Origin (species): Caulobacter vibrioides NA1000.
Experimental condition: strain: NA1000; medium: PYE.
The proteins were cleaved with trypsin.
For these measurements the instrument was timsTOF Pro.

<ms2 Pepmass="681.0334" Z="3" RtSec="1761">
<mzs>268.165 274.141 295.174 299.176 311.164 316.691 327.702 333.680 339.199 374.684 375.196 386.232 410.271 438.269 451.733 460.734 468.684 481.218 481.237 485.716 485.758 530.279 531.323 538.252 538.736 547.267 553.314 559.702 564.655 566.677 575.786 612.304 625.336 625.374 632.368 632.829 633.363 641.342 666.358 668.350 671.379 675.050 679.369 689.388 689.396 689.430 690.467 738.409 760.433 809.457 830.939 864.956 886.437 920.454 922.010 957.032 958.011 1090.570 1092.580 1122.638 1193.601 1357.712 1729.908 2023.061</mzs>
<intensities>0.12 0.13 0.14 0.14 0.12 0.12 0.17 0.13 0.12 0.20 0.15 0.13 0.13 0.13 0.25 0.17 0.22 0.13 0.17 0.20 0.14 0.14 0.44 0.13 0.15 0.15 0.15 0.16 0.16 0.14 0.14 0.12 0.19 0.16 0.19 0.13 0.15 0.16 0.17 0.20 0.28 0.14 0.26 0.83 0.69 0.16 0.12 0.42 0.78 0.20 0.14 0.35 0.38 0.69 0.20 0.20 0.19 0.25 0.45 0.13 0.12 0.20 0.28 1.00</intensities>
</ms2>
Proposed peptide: QALADGKPVAGIC(cam)AGTTALAR
Conf.: 90%
Close rivals: n/a
Modifications: carbamidomethylation on C13; Cleavages seen: 9 of 20; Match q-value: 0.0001; Measured neutral mass: 2040.078 Da
Identified fragments: 760.433 [y8]; 920.454 [y9]; 689.396 [y7]; 531.323 [y5]; 864.956 [y18++]; 671.379 [y7-H2O]; 679.369 [y14++]; 451.733 [y9-H2O++]; 1090.570 [y11]; 1357.712 [y14]; 668.350 [b14-NH3++]; 957.032 [y20++]; 632.368 [y6]; 460.734 [y9++]; 481.237 [b5-H2O]; 666.358 [b7-H2O]; 641.342 [b13++]; 295.174 [b3-H2O]; 538.252 [b6-H2O]; 274.141 [int. TTA]; 333.680 [b7-H2O++]; 438.269 [int. PVAGI]; 632.829 [b13-NH3++]; 268.165 [int. PVA]; 316.691 [y6++]